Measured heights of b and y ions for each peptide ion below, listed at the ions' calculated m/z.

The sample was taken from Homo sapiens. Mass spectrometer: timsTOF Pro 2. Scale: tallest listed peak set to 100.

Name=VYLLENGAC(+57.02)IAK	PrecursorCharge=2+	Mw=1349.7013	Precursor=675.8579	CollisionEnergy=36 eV
Mass Height assignment
218.150 100 y2
263.139 38 b2
376.223 37 b3
491.265 21 y4
975.493 79 y9
1088.577 25 y10
1251.640 30 y11
//

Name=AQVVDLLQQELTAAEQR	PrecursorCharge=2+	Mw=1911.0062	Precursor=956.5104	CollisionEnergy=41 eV
Mass Height assignment
299.171 63 b3
398.240 60 b4
432.220 100 y3
503.257 54 y4
513.267 66 b5
574.294 45 y5
626.351 59 b6
675.342 59 y6
739.435 41 b7
788.426 53 y7
867.493 64 b8
917.469 78 y8
995.552 57 b9
1045.527 52 y9
1124.595 65 b10
1173.586 12 y10
1286.670 13 y11
1409.763 63 b13
1514.781 46 y13
//

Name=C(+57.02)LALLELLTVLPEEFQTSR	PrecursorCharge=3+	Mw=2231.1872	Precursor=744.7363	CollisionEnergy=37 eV
Mass Height assignment
345.159 92 b3
458.243 50 b4
767.368 25 y6
813.454 87 b7
993.464 92 y8
1106.548 100 y9
1306.664 32 y11
//

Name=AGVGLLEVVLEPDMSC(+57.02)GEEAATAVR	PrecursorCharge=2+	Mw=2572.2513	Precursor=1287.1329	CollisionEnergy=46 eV
Mass Height assignment
398.240 26 b5
446.272 100 y4
588.346 50 y6
739.435 11 b8
838.503 55 b9
951.587 65 b10
1080.630 62 b11
1150.516 11 y11
1493.636 44 y14
1622.678 44 y15
//